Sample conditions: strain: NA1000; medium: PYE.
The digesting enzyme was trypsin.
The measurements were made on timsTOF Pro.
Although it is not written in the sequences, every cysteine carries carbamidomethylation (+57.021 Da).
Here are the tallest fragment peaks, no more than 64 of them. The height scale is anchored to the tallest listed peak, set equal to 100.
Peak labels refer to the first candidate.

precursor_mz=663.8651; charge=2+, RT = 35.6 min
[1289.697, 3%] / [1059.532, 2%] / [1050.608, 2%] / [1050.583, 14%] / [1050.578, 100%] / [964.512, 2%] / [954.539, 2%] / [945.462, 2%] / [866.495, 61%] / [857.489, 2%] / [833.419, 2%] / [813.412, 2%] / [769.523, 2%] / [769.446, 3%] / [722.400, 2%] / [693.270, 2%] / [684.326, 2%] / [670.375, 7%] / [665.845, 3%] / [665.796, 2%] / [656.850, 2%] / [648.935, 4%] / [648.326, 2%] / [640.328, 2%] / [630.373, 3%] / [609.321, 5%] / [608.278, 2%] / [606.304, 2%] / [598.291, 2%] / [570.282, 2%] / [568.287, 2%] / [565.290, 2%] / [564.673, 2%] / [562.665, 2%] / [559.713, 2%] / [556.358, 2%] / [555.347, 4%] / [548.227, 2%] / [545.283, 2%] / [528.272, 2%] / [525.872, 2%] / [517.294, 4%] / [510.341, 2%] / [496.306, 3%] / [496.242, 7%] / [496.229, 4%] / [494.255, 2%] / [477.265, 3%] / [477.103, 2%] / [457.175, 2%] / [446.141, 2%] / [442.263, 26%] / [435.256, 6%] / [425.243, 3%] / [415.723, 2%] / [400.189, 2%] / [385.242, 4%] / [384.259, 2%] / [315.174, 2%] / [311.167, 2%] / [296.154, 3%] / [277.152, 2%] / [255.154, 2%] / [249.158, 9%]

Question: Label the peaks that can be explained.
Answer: {"442.263": "y(4)", "555.347": "y(5) +I", "670.375": "y(6) +D", "769.446": "y(7) +V", "866.495": "y(8) +P", "477.265": "y(9)++ +S", "1050.583": "y(10) +P", "277.152": "b(2) +YL", "425.243": "y(4)-NH3", "964.512": "b(9)-H2O", "249.158": "a(2)", "609.321": "int(PSPVDI)"}

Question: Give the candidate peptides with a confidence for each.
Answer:
#1 YLPSPVDIPPTK: confident, 99%